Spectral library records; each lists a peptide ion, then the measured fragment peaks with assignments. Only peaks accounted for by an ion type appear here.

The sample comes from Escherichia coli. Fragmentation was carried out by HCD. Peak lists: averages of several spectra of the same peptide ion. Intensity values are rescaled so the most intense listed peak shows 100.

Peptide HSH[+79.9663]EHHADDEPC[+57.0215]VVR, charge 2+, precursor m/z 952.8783
157.109[1.1%] [y1-H2O]  175.119[9.4%] [y1]  225.098[5.4%] [b2]  274.187[1.2%] [y2]  357.159[1.4%] [PC[+57.0215]V internal]
373.255[1.6%] [y3]  630.338[19.7%] [y5]  667.797[1.8%] [y11^2+]  741.369[18.8%] [y6-H2O]  759.381[13.7%] [y6]
856.398[2.1%] [y7-H2O]  874.408[8.7%] [y7]  903.888[82.7%] [parent-H3PO4^2+]  904.389[100.0%] [parent-H3PO4^2+ M+1]  971.425[1.2%] [y8-H2O]
989.431[3.3%] [y8]  1042.459[5.1%] [y9-H2O]  1060.468[7.9%] [y9]  1179.522[8.8%] [y10-H2O]  1197.533[8.8%] [y10]
1316.580[6.4%] [y11-H2O]  1334.587[4.0%] [y11]  1445.627[6.6%] [y12-H2O]  1463.623[3.5%] [y12]
Estimated probability: 99%